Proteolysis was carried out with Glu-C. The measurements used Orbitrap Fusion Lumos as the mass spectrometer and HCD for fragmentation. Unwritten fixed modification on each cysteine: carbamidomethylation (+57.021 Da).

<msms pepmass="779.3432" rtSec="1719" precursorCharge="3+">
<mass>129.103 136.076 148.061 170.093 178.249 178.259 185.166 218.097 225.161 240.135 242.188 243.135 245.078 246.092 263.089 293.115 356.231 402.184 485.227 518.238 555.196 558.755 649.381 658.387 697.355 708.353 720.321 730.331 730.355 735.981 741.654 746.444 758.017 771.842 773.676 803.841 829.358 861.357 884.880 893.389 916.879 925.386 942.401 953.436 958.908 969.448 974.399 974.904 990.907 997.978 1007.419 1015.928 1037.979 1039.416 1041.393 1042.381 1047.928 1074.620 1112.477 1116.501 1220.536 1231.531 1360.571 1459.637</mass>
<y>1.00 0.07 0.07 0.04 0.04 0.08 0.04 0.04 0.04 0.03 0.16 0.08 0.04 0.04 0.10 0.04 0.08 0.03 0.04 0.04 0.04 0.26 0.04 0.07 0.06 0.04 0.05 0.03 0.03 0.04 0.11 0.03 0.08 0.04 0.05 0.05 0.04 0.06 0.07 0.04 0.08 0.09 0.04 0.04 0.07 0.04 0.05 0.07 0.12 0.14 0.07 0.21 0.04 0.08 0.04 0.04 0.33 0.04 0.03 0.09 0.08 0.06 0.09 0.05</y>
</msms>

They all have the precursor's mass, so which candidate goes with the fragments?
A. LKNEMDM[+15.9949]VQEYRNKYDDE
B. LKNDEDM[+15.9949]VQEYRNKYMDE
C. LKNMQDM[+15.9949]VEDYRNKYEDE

The answer is C, LKNMQDM[+15.9949]VEDYRNKYEDE. Ion types: b and y; matched: 8 for A, 6 for B and 19 for C.

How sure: 99%
Marked peaks: 148.061 -> y1, 263.089 -> y2, 555.196 -> y4, 953.436 -> y7, 1116.501 -> y8, 558.755 -> y8^2, 1231.531 -> y9, 1360.571 -> y10, 1459.637 -> y11, 730.331 -> y11^2, 803.841 -> y12^2, 861.357 -> y13^2, 925.386 -> y14^2, 990.907 -> y15^2, 1047.928 -> y16^2, 741.654 -> y17^3, 242.188 -> b2, 356.231 -> b3, 730.355 -> b6, 1220.536 -> b10, 245.078 -> y2-H2O, 771.842 -> y12-CH4SO^2, 829.358 -> y13-CH4SO^2, 893.389 -> y14-CH4SO^2, 916.879 -> y14-NH3^2, 958.908 -> y15-CH4SO^2, 1015.928 -> y16-CH4SO^2, 1039.416 -> y16-NH3^2, 225.161 -> b2-NH3, 758.017 -> prec-CH4SO^3, 773.676 -> prec-NH3^3, 218.097 -> NM-CO internal, 246.092 -> NM internal, 293.115 -> YE internal, 136.076 -> imm. Y